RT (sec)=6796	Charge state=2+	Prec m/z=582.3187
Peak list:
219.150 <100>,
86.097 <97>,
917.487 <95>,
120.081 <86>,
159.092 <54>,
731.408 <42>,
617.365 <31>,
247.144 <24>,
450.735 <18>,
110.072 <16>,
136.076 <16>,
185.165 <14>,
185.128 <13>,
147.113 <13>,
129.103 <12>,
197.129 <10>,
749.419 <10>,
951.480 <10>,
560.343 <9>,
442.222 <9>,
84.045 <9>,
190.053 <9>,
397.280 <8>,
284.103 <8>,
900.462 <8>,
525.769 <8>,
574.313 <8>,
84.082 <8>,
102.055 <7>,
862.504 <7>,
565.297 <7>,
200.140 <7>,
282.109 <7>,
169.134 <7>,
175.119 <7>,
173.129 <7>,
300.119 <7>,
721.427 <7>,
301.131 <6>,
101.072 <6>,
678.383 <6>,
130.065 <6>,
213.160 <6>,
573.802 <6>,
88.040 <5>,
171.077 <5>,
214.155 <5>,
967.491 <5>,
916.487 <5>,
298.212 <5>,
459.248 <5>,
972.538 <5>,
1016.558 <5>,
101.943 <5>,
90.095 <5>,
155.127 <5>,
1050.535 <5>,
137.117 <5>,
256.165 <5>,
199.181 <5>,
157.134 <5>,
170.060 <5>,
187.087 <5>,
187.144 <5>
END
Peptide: FVWNGYVLR[+10.0083] 99%
Modifications: a heavy SILAC label on R9 | Formula: C51[13C]6H80N10[15N]4O12 | Mass error: +5.6 ppm | Matched intensity: 68% | Bonds covered: 8 of 8 | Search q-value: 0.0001 | Protein match: Phosphatidylinositol-3-phosphatase SAC1 (Sac1, Q9W0I6) | Residues the ladder does not order: none
Assigned peaks: 86.10: imm(L/I), 120.08: imm(F), 136.08: imm(Y), 159.09: imm(W), 185.13: y1+, 185.17: internal-VL-CO, 213.16: internal-VL, 219.15: a2+, 247.14: b2+, 298.21: y2+, 301.13: internal-WN, 397.28: y3+, 450.74: y7-NH3++, 459.25: y7++, 560.34: y4+, 573.80: prec-NH3++, 617.37: y5+, 731.41: y6+, 900.46: y7-NH3+, 917.49: y7+, 1016.56: y8+

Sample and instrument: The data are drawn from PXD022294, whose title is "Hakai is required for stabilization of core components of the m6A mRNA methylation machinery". The material is from Drosophila melanogaster. The sample: strain: S2R+; material: cells; silac mix: Hakai knockdown (heavy) vs lacZ control knockdown (light), forward. The digestion used trypsin. Run on Q Exactive Plus, fragmented with HCD.